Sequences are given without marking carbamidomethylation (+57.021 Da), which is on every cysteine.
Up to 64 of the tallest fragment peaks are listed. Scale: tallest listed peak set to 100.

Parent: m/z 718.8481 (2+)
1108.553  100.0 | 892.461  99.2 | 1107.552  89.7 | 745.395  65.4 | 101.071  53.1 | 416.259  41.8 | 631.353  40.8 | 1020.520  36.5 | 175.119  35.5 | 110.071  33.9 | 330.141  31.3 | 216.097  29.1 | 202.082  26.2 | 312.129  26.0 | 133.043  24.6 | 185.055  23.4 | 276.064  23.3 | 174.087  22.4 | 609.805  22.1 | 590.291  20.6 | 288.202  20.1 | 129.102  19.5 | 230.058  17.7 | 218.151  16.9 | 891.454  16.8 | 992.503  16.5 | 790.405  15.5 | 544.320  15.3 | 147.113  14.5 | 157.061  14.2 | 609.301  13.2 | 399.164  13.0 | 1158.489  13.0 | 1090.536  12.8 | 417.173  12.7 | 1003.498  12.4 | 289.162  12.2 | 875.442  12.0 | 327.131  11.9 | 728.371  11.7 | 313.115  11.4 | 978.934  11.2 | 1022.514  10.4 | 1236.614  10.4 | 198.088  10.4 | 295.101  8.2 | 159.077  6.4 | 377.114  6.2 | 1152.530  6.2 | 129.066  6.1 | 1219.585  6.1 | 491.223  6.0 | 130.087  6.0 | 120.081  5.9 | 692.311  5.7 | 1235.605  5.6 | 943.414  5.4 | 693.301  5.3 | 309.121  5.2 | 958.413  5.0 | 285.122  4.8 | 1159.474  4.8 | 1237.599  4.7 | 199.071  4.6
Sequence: NSQSQFNSQGALR, near certain
Chemical formula: C58H93N21O22; Mass error: +0.9 ppm; Intensity explained: 68%; Bond coverage: 10 of 12; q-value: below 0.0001; Source protein: Stress-induced-phosphoprotein 1 (100119701, A0A7M7G5E0); Protein positions: 120-132; Observed mass: 1435.682 Da; Order not shown by the fragments: N1-S2, G10-A11
What each peak is: y10 13C at 1108.553; y8 at 892.461; y10 at 1107.552; y7 at 745.395; imm(Q) at 101.071; y4 at 416.259; y6 at 631.353; y9 at 1020.520; y1 at 175.119; b3 at 330.141; internal SQ at 216.097; b2 at 202.082; b3-H2O at 312.129; b2-NH3 at 185.055; a2 at 174.087; y2 at 288.202; y5 at 544.320; y11-H2O++ at 609.301; b4-H2O at 399.164; y10-NH3 at 1090.536; b4 at 417.173; y9-NH3 at 1003.498; y8-NH3 at 875.442; y7-NH3 at 728.371; b3-NH3 at 313.115; internal SQ-H2O at 198.088; internal GA at 129.066; internal QSQF at 491.223; imm(F) at 120.081; y11 at 1235.605

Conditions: organism=Nasonia vitripennis. Digested with trypsin. Data were collected on Q Exactive HF.